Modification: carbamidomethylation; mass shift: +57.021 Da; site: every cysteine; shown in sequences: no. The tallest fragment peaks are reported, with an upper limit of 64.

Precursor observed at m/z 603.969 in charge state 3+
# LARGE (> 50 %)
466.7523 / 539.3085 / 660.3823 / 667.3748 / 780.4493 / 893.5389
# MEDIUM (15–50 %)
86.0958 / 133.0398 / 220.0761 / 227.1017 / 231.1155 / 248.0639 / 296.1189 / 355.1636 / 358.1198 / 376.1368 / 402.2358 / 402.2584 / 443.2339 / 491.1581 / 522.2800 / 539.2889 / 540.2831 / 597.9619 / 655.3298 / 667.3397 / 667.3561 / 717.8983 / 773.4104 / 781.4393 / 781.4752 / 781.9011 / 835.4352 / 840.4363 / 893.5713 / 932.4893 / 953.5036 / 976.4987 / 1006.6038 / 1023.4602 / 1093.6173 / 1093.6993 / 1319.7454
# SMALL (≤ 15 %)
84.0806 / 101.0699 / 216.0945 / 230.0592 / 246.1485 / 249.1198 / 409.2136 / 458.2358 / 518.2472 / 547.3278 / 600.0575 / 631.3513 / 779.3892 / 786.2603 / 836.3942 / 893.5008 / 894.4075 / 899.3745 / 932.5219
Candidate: CSQDPESLLLQHNLR 99%
Theoretical neutral mass: 1808.8839 Da | Bonds covered: 8 of 14 | Protein's organism: Homo sapiens | Measured neutral mass: 1808.885 Da
Peak assignments: L/I immonium (86.10); Q immonium (101.07); a2 (220.08); internal PE (227.10); b2-H2O (230.06); b3-H2O (358.12); b4 (491.16); y4-NH3 (522.28); y4 (539.31); y9++ (547.33); precursor-H2O+++ (597.96); y11++ (660.38); y5 (667.36); y12++ (717.90); y13-NH3++ (773.41); y6 (780.45); b7-H2O (786.26); y7 (893.54); y8 (1006.60); y11 (1319.75)

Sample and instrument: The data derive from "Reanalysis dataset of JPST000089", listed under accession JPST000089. Sample: Homo sapiens. Conditions of this sample: strain: TIG-120; material: dermal fibroblast cells. enzyme=trypsin. Data were collected on TripleTOF 5600.